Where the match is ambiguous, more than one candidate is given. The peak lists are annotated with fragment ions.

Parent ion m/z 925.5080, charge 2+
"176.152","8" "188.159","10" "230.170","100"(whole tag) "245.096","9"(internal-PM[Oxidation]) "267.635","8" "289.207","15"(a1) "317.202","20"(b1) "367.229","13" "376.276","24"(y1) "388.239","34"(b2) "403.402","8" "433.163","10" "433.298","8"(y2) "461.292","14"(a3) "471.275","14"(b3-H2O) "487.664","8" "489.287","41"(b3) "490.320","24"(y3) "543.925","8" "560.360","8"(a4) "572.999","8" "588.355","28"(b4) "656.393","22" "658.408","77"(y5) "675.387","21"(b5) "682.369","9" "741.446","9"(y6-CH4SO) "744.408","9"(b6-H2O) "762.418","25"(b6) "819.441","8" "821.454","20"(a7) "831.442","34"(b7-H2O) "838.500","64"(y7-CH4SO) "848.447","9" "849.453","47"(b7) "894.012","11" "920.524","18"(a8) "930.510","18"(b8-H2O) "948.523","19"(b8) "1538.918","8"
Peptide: [TMT6plex]-SATVSSSVPM[Oxidation]PAGGK[TMT6plex] (secure)
Modified residues: a TMT 6/10/11-plex tag on the N-terminus, oxidation on M10 and a TMT 6/10/11-plex tag on K15; Elemental formula: C73[13C]8H138N18[15N]2O26S; Precursor mass error: -0.3 ppm; Backbone bonds with an ion: 12 of 14; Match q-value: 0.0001; Source protein: Spermatogenesis-associated protein 20 (SPATA20, Q8TB22); Order not shown by the fragments: P9-M10, P11-A12

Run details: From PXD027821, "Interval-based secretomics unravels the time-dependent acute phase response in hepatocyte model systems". The material is from Homo sapiens. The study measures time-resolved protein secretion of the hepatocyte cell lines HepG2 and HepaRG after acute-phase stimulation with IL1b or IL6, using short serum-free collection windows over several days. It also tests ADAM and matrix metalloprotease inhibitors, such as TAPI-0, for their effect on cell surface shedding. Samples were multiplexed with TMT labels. Experimental condition: material: secretome (cell culture supernatant). The sample was digested using trypsin. Data acquired on Q Exactive.